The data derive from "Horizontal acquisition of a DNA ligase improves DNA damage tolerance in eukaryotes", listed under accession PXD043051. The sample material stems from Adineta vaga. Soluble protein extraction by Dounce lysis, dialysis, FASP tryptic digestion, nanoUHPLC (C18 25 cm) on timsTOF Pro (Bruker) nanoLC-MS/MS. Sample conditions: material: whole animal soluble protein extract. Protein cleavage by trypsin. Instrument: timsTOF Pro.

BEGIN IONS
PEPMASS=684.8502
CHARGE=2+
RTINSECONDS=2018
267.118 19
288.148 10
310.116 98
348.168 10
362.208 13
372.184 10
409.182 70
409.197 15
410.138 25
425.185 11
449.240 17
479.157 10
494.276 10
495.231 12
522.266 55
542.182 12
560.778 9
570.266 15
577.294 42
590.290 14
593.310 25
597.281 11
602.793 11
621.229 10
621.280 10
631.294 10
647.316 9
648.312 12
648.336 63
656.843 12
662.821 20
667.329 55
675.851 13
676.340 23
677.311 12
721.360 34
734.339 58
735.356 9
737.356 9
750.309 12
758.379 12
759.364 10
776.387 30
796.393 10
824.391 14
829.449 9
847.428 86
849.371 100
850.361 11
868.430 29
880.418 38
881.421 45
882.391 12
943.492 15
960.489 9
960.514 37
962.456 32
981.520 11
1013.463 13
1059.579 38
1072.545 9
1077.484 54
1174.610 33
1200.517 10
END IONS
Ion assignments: 310.12 -> b2 | 362.21 -> y4 | 409.18 -> b3 | 449.24 -> y5 | 494.28 -> a4 | 522.27 -> b4 | 577.29 -> y6 | 593.31 -> b5 | 602.79 -> b12-H2O++ | 631.29 -> y7-NH3 | 648.34 -> y7 | 675.85 -> prec-H2O++ | 676.34 -> prec-NH3++ | 721.36 -> b6 | 758.38 -> y8-H2O | 759.36 -> y8-NH3 | 776.39 -> y8 | 847.43 -> y9 | 943.49 -> y10-NH3 | 960.51 -> y10 | 1059.58 -> y11 | 1174.61 -> y12
Candidates, best first: {"(cam)-HDVIAQAQSGTGK": "favoured, 65%", "H(cam)DVIAQAQSGTGK": "outside chance, 25%"}
The site of the modification is ambiguous.
Measured neutral mass: 1367.686 Da